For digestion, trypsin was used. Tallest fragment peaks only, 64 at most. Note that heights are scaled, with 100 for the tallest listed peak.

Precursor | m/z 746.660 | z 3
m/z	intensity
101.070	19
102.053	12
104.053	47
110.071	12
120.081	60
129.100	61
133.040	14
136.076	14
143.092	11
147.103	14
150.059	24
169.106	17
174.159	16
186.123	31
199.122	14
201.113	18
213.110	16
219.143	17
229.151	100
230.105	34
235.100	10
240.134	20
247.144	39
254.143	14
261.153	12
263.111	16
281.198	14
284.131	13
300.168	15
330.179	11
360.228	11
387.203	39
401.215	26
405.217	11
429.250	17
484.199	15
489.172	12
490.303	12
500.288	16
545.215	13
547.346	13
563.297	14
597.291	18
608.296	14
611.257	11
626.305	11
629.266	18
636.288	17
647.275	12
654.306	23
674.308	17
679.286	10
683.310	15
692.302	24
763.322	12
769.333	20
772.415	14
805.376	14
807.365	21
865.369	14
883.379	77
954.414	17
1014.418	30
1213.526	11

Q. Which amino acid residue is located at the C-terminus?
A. M = methionine.

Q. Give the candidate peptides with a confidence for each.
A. APEGELGDNMQAAFDEGKDLM
Estimated confidence: 98%
Next best: nothing close

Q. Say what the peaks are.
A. imm Q 101.070 | imm M 104.053 | imm F 120.081 | y1 150.059 | b5 484.199 | y5 563.297 | b6 597.291 | b7-H2O 636.288 | b7 654.306 | y6-H2O 674.308 | b8 769.333 | y7 807.365 | b9-H2O 865.369 | b9 883.379 | y8 954.414 | b10 1014.418 | b12 1213.526

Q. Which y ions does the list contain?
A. y1, y5, y7 and y8.

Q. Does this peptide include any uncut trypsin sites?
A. 1: after K18.

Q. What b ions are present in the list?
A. b5, b6, b7, b8, b9, b10 and b12.